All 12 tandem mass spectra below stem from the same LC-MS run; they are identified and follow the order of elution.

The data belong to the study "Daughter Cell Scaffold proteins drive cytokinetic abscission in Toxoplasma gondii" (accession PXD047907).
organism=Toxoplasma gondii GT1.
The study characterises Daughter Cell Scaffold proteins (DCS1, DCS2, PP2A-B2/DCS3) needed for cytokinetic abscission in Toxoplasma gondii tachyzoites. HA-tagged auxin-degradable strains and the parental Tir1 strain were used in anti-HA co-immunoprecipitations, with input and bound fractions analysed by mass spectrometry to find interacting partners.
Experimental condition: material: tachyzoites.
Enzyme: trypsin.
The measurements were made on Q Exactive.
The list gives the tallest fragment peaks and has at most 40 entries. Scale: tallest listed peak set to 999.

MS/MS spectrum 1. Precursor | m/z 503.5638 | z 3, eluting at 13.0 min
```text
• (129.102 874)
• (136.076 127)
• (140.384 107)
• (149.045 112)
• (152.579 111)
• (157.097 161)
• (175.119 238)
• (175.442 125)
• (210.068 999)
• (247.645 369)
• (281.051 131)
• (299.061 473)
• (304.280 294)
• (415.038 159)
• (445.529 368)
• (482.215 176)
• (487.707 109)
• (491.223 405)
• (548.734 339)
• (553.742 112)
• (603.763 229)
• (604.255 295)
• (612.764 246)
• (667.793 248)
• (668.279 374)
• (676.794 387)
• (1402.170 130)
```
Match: GVQQDENEDYRR
Conf.: near certain
Chemical formula: C60H93N21O25; Precursor neutral mass: 1507.670 Da
Identified fragments: 129.10 -> a2, 491.22 -> y7²⁺, 676.79 -> y10²⁺, 668.28 -> y10-NH3²⁺, 247.65 -> y3²⁺, 548.73 -> y8²⁺, 604.26 -> y9-NH3²⁺, 612.76 -> y9²⁺, 175.12 -> y1, 603.76 -> y9-H2O²⁺, 482.22 -> y7-H2O²⁺, 157.10 -> b2, 136.08 -> immonium Y

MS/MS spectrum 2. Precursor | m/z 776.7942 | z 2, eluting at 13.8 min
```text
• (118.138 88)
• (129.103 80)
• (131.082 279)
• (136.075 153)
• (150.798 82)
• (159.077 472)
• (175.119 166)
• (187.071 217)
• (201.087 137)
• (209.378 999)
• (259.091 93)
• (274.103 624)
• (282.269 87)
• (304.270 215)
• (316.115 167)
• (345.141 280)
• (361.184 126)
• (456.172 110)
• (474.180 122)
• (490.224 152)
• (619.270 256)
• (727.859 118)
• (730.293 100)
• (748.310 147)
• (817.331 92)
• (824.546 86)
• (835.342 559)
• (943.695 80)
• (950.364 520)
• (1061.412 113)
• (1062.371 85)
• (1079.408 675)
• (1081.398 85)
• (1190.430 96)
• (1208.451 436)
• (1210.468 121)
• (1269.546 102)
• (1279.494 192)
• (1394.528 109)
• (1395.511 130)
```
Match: SADAEEDSEEEGER
Conf.: near certain
Chemical formula: C58H89N17O33; Precursor neutral mass: 1551.574 Da
Identified fragments: 1079.41 -> y9, 274.10 -> b3, 835.34 -> y7, 950.36 -> y8, 159.08 -> b2, 1208.45 -> y10, 345.14 -> b4, 131.08 -> a2, 619.27 -> y5, 187.07 -> AD internal, 1279.49 -> y11, 316.12 -> DAE internal, 175.12 -> y1, 490.22 -> y4, 748.31 -> y6, 201.09 -> AE internal, 361.18 -> y3, 474.18 -> b5, 1061.41 -> y9-H2O, 456.17 -> b5-H2O, 1394.53 -> y12, 730.29 -> y6-H2O, 1190.43 -> y10-H2O, 259.09 -> EE internal, 817.33 -> y7-H2O, 1062.37 -> y9-NH3

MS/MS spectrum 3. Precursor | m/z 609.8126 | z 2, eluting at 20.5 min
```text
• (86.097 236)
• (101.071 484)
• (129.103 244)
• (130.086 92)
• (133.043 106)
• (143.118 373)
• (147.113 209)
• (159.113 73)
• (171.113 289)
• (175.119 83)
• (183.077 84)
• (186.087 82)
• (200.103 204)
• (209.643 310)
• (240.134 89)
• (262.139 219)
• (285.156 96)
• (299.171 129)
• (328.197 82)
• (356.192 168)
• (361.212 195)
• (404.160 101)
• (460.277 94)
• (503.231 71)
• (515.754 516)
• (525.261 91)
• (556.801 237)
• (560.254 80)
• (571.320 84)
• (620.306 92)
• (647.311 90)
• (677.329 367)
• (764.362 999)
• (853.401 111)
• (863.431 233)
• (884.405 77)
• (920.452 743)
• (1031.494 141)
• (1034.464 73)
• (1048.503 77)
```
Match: VAQGVSGC[Carbamidomethyl]VVDK
Conf.: near certain
Chemical formula: C50H87N15O18S; Precursor neutral mass: 1217.611 Da
Identified fragments: 764.36 -> y7, 920.45 -> y9, 515.75 -> y10-H2O²⁺, 101.07 -> immonium Q, 143.12 -> a2, 677.33 -> y6, 171.11 -> b2, 129.10 -> y1-H2O, 863.43 -> y8, 262.14 -> y2, 147.11 -> y1, 200.10 -> AQ internal, 361.21 -> y3, 356.19 -> b4, 1031.49 -> y10-NH3, 299.17 -> b3, 133.04 -> immonium C(cam), 404.16 -> VSGC[Carbamidomethyl] internal, 285.16 -> QGV internal, 460.28 -> y4, 620.31 -> y5, 130.09 -> y1-NH3, 525.26 -> b6-NH3, 186.09 -> QG internal, 328.20 -> a4, 1048.50 -> y10

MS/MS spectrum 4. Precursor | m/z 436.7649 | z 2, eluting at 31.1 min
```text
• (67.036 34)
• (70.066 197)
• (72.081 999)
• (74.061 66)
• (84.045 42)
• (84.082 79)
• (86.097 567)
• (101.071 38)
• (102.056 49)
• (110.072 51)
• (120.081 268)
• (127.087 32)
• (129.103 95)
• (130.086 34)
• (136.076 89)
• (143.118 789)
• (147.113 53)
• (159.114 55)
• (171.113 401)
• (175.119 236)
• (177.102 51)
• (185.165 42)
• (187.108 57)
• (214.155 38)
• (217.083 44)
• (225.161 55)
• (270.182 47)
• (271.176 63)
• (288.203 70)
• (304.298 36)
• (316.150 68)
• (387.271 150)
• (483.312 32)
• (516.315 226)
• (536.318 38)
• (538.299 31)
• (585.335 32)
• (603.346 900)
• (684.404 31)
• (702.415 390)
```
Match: GLVSEVIR
Conf.: near certain
Chemical formula: C38H69N11O12; Precursor neutral mass: 871.515 Da
Identified fragments: 72.08 -> immonium V, 603.35 -> y5, 143.12 -> a2, 86.10 -> immonium L/I, 171.11 -> b2, 702.42 -> y6, 175.12 -> y1, 516.32 -> y4, 387.27 -> y3, 288.20 -> y2, 316.15 -> VSE internal, 271.18 -> y2-NH3, 187.11 -> VS internal, 159.11 -> VS-CO internal, 102.06 -> immonium E, 270.18 -> b3, 217.08 -> SE internal, 84.05 -> immonium E-H2O, 684.40 -> y6-H2O

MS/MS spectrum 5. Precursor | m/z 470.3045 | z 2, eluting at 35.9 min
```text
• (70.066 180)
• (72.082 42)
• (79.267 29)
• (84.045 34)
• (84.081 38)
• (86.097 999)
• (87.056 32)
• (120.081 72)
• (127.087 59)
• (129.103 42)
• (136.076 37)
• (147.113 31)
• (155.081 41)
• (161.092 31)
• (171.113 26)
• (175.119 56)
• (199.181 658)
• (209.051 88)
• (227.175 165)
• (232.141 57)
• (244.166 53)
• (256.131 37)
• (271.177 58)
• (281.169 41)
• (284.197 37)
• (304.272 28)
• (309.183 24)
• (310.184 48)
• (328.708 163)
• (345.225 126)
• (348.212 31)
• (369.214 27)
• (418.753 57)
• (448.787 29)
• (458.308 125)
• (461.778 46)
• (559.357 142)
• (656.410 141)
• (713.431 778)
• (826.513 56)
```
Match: LLGPTLIGR
Conf.: near certain
Chemical formula: C43H78N12O11; Precursor neutral mass: 938.594 Da
Identified fragments: 86.10 -> immonium L/I, 713.43 -> y7, 199.18 -> a2, 70.07 -> immonium P, 227.18 -> b2, 328.71 -> y6²⁺, 559.36 -> y5, 656.41 -> y6, 345.23 -> y3, 458.31 -> y4, 127.09 -> GP-CO internal, 271.18 -> y5-H2O²⁺, 232.14 -> y2, 175.12 -> y1, 826.51 -> y8, 155.08 -> GP internal, 256.13 -> GPT internal, 284.20 -> b3, 348.21 -> y7-H2O²⁺, 369.21 -> LGPT internal, 171.11 -> LG internal

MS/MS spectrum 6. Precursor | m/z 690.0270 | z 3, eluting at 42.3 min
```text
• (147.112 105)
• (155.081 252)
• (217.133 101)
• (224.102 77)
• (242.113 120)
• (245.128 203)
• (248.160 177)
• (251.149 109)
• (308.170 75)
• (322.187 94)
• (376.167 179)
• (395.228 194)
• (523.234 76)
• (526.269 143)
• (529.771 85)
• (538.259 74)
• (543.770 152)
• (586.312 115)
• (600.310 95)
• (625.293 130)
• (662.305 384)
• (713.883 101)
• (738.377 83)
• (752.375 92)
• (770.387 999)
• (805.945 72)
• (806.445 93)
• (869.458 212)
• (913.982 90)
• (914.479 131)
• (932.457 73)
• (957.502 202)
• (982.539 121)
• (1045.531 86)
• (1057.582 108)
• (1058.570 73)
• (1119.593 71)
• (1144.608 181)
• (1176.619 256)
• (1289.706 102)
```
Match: GPSSEALHIGHLVPFMFTK
Conf.: near certain
Chemical formula: C96H146N24O25S; Precursor neutral mass: 2067.059 Da
Identified fragments: 770.39 -> y6, 1176.62 -> y10, 155.08 -> b2, 869.46 -> y7, 245.13 -> PF internal, 957.50 -> y17²⁺, 395.23 -> y3, 376.17 -> PFM internal, 248.16 -> y2, 543.77 -> b11²⁺, 526.27 -> y4, 914.48 -> y16²⁺ isotope, 982.54 -> y8, 242.11 -> b3, 251.15 -> LH internal, 147.11 -> y1, 1289.71 -> y11, 713.88 -> y12²⁺, 217.13 -> PF-CO internal, 600.31 -> b12²⁺, 322.19 -> ALH internal, 806.45 -> y14²⁺ isotope, 752.38 -> y6-H2O, 913.98 -> y16²⁺, 224.10 -> b3-H2O, 523.23 -> PFMF internal, 308.17 -> HIG internal, 805.95 -> y14²⁺, 1119.59 -> y9

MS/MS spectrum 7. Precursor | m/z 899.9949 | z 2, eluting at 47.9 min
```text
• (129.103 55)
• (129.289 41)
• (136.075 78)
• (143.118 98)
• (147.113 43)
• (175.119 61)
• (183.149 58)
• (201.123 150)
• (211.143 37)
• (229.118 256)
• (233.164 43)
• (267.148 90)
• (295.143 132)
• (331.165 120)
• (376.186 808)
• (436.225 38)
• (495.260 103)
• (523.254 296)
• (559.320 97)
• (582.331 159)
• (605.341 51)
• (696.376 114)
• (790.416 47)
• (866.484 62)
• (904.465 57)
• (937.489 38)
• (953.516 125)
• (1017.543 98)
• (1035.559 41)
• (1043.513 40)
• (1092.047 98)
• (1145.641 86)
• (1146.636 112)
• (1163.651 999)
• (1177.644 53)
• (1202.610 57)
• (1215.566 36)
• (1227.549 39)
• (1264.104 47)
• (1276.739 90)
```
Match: DIFFIPISGLHGQNLK
Conf.: near certain
Chemical formula: C85H131N21O22; Precursor neutral mass: 1797.975 Da
Identified fragments: 1163.65 -> y11, 376.19 -> b3, 523.25 -> b4, 229.12 -> b2, 582.33 -> y11²⁺, 201.12 -> a2, 295.14 -> FF internal, 953.52 -> y9, 696.38 -> y6, 1146.64 -> y11-NH3, 495.26 -> a4, 559.32 -> y5, 1276.74 -> y12, 267.15 -> FF-CO internal, 1145.64 -> y11-H2O, 866.48 -> y8, 183.15 -> IP-CO internal, 129.10 -> y1-H2O, 605.34 -> PISGLH internal, 147.11 -> y1, 211.14 -> IP internal

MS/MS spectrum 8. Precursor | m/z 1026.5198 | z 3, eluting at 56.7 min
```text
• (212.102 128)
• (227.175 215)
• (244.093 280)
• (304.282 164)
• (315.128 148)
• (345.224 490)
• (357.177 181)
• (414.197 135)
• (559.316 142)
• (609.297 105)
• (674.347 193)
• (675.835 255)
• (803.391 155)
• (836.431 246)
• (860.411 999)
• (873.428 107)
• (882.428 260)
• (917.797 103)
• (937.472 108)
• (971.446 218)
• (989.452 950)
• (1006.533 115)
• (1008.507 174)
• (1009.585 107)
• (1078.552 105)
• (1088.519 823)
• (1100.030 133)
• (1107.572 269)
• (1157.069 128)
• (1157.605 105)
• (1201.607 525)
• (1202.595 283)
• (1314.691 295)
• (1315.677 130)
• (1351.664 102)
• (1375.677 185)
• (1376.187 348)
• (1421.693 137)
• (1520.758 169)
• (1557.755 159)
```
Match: ETQHLNITAVNEAVNELLVEGEDVDGLR
Conf.: near certain
Chemical formula: C130H213N37O49; Precursor neutral mass: 3076.538 Da
Identified fragments: 860.41 -> y8, 989.45 -> y9, 1088.52 -> y10, 1201.61 -> y11, 345.22 -> y3, 1314.69 -> y12, 1202.60 -> b22²⁺, 244.09 -> NE internal, 1107.57 -> b10, 882.43 -> b16²⁺, 675.84 -> b12²⁺, 836.43 -> b7, 971.45 -> y9-H2O, 227.18 -> LL internal, 674.35 -> y6, 357.18 -> NEL internal, 1008.51 -> b9, 1520.76 -> b14, 1557.76 -> y14, 803.39 -> y7, 315.13 -> NEA internal, 559.32 -> y5, 1421.69 -> b13, 414.20 -> AVNE internal, 937.47 -> b8, 873.43 -> b16-H2O²⁺, 609.30 -> b5, 1351.66 -> y25-NH3²⁺

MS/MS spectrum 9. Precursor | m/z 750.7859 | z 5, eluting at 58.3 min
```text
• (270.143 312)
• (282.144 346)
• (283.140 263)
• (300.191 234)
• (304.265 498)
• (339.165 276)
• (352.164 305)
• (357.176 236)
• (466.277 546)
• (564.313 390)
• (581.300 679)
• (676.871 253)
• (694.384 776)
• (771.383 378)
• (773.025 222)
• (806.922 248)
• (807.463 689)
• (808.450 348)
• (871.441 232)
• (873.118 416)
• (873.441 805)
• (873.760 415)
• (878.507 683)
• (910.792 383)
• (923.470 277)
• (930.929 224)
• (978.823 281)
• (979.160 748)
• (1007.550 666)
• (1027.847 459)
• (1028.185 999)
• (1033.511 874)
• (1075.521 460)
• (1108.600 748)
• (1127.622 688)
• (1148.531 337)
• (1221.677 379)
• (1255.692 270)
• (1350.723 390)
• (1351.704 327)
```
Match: VNPASTVFGFLGGPHGVFSHEYVELTEAIIDKYR
Conf.: very likely
Chemical formula: C174H257N43O50; Precursor neutral mass: 3748.893 Da
Identified fragments: 1028.19 -> y27³⁺ isotope, 873.44 -> b9, 694.38 -> y5, 979.16 -> y26³⁺ isotope, 1108.60 -> y9, 807.46 -> y6, 878.51 -> y7, 581.30 -> y4, 1007.55 -> y8, 466.28 -> y3, 1027.85 -> y27³⁺, 873.12 -> y23³⁺, 1350.72 -> y11, 910.79 -> y24³⁺, 1221.68 -> y10, 282.14 -> y4-H2O²⁺, 352.16 -> FGF internal, 978.82 -> y26³⁺, 283.14 -> NPA internal, 806.92 -> y13²⁺, 357.18 -> PAST internal, 871.44 -> y14²⁺

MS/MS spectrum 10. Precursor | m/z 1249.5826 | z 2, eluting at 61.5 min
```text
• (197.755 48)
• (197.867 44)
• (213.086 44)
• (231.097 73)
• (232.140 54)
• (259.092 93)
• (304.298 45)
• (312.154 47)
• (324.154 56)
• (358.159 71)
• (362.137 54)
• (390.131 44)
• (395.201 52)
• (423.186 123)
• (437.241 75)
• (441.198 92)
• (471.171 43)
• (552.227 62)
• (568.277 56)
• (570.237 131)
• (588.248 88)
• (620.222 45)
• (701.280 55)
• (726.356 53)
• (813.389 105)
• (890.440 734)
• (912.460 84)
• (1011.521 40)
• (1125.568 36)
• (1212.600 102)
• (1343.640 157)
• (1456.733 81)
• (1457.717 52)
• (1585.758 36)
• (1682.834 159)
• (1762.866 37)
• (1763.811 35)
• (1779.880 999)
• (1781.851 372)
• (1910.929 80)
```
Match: EEVTEMPPEIMSNVVSSMLYGR
Conf.: near certain
Chemical formula: C106H172N26O37S3; Precursor neutral mass: 2497.151 Da
Identified fragments: 1779.88 -> y16, 890.44 -> y16²⁺, 1682.83 -> y15, 1343.64 -> y12, 570.24 -> b5-H2O, 813.39 -> y7, 1212.60 -> y11, 259.09 -> b2, 441.20 -> b4-H2O, 588.25 -> b5, 912.46 -> y8, 1456.73 -> y13, 1910.93 -> y17, 437.24 -> PPEI internal, 231.10 -> a2, 358.16 -> b3, 568.28 -> PPEIM internal, 324.15 -> PPE internal, 701.28 -> b6-H2O, 362.14 -> TEM internal, 232.14 -> y2, 726.36 -> y6, 395.20 -> y3, 1011.52 -> y9, 1762.87 -> y16-NH3, 1125.57 -> y10, 1585.76 -> y14

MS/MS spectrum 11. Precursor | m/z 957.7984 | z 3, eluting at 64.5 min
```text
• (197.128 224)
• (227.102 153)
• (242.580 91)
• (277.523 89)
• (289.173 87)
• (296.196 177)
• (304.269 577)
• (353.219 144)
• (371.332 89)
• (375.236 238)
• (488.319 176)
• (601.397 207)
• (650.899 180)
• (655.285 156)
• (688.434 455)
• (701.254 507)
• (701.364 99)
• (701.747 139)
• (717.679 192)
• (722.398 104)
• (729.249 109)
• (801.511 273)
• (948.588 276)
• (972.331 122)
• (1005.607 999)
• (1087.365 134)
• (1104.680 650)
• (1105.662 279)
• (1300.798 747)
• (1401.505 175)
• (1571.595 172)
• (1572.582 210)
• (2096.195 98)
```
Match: AVPEEEEDQDDENAPVVGFLSLLSLR
Conf.: very likely
Chemical formula: C124H195N31O47; Precursor neutral mass: 2870.373 Da
Identified fragments: 1005.61 -> y9, 1300.80 -> y12, 1104.68 -> y10, 688.43 -> y6, 948.59 -> y8, 801.51 -> y7, 375.24 -> y3, 197.13 -> VP internal, 601.40 -> y5, 650.90 -> y12²⁺, 296.20 -> PVV internal, 488.32 -> y4, 1571.60 -> b14, 655.29 -> b6, 227.10 -> PE internal, 353.22 -> PVVG internal

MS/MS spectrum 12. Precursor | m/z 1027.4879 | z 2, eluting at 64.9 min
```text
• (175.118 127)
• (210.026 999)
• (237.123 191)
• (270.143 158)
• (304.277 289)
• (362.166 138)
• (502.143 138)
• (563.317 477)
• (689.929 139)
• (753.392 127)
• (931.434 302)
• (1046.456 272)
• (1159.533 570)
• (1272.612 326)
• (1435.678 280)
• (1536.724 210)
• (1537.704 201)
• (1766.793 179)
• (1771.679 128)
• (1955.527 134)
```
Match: TSVTETYILDFFDEFAR
Conf.: near certain
Chemical formula: C95H136N20O31; Precursor neutral mass: 2052.961 Da
Identified fragments: 1159.53 -> y9, 1272.61 -> y10, 931.43 -> y7, 1435.68 -> y11, 1046.46 -> y8, 1536.72 -> y12, 1766.79 -> y14, 270.14 -> b3-H2O, 175.12 -> y1